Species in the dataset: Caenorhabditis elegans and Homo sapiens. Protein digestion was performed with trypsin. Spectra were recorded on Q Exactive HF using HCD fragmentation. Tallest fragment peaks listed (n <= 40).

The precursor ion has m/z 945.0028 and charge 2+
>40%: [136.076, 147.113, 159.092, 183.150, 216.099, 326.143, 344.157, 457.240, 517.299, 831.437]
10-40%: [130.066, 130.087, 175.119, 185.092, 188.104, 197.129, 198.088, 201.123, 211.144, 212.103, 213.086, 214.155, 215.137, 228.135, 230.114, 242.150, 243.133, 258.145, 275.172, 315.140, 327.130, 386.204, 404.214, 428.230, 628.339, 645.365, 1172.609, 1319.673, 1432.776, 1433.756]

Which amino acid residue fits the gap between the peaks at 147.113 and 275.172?
A difference of 128.059 is observed; it matches glutamine (Q), residue mass 128.059.

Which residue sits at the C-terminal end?
Lysine (K)

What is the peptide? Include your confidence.
1) NTQLLFNNIWQLEQK - confident

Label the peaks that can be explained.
{"130.087": "y1-NH3", "147.113": "y1", "159.092": "imm(W)", "188.104": "a2", "198.088": "b2-H2O", "212.103": "int. TQ-H2O", "214.155": "int. QL-CO", "215.137": "int. LE-CO", "216.099": "b2", "228.135": "int. NI", "230.114": "int. TQ", "242.150": "int. QL", "243.133": "int. LE", "258.145": "y2-NH3", "275.172": "y2", "326.143": "b3-H2O", "327.130": "b3-NH3", "344.157": "b3", "386.204": "y3-H2O", "404.214": "y3", "428.230": "int. IWQ", "457.240": "b4", "517.299": "y4", "645.365": "y5", "831.437": "b7", "1172.609": "y9", "1319.673": "y10"}